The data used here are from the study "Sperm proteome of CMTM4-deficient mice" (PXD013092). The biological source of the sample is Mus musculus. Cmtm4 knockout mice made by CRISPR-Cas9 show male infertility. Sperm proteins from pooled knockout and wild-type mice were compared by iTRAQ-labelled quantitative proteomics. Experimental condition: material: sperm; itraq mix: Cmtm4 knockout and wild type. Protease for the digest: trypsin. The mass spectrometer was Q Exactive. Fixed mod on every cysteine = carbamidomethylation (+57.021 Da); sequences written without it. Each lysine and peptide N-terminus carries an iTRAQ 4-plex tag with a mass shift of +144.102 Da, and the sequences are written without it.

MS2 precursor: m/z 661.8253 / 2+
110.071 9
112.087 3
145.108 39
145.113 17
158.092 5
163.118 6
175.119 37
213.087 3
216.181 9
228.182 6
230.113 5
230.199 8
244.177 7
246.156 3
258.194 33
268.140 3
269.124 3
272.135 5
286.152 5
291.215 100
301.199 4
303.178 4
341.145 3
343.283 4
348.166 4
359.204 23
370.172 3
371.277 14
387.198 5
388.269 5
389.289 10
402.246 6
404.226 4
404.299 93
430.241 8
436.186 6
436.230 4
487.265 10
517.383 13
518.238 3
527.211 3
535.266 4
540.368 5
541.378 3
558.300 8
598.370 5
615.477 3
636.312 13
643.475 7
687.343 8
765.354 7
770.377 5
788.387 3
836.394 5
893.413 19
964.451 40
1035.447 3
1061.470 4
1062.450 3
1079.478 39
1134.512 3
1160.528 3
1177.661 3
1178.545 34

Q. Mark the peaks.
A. 112.087 -> imm. R-NH3 | 145.108 -> whole tag | 158.092 -> y1-NH3 | 175.119 -> y1 | 216.181 -> a1 | 244.177 -> b1 | 286.152 -> y2-NH3 | 303.178 -> y2 | 359.204 -> b2 | 387.198 -> y3-NH3 | 402.246 -> a3 | 404.226 -> y3 | 430.241 -> b3 | 487.265 -> b4 | 518.238 -> y4-NH3 | 535.266 -> y4 | 558.300 -> b5 | 636.312 -> y5 | 687.343 -> b6 | 765.354 -> y6 | 770.377 -> b7-H2O | 788.387 -> b7 | 836.394 -> y7 | 893.413 -> y8 | 964.451 -> y9 | 1061.470 -> y10-H2O | 1062.450 -> y10-NH3 | 1079.478 -> y10

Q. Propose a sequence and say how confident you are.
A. VDAGAETMTQR [almost certain, 99%]

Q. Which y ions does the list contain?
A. y1, y2, y3, y4, y5, y6, y7, y8, y9 and y10.

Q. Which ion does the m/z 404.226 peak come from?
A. The ion observed at m/z 404.226 is y3. It represents the last 3 residues (TQR), charge 1+.

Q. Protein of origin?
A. Adenylate kinase isoenzyme 1 (Ak1, Q9R0Y5), residues 118 to 128.

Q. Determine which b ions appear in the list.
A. b1, b2, b3, b4, b5, b6 and b7.